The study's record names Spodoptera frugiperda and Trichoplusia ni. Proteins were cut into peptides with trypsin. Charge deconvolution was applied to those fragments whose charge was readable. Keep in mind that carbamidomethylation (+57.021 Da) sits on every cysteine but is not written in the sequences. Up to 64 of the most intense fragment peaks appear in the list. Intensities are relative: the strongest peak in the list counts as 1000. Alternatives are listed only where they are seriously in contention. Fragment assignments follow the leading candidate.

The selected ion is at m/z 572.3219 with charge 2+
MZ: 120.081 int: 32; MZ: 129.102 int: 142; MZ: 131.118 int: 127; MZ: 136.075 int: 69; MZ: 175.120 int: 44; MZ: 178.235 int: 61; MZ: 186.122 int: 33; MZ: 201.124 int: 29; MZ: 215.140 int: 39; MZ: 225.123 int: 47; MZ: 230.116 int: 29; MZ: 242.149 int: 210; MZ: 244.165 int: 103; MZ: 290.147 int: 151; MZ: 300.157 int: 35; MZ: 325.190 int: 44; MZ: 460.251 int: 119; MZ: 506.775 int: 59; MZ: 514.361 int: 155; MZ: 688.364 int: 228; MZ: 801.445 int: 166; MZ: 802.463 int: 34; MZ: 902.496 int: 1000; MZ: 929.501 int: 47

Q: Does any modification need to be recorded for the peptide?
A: Yes. Mods: deamidation on N9.

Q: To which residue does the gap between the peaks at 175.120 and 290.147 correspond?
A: Taking the difference yields 115.027, in agreement with asparagine (N) with deamidation, residue mass 115.027.

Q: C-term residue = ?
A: R = arginine.

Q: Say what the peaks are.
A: 175.120 y1 +R, 290.147 y2 +N(deam), 460.251 y4 +AV, 688.364 y6 +DL, 801.445 y7 +L, 902.496 y8 +T, 242.149 b2 +LQ, 506.775 y9-H2O^2+, 225.123 b2-NH3, 325.190 b3-H2O, 215.140 int TL, 230.116 int QT, 300.157 int DLA

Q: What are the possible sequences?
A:
- LQTLDLAVN(deam)R (0.99)

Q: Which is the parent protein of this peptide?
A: Dynein axonemal assembly factor 1 homolog (LOC118272041, A0A9R0EM61, Spodoptera frugiperda), residues 258 to 267; it is shared, with other genes numbering 1.

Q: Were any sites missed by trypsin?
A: None were missed.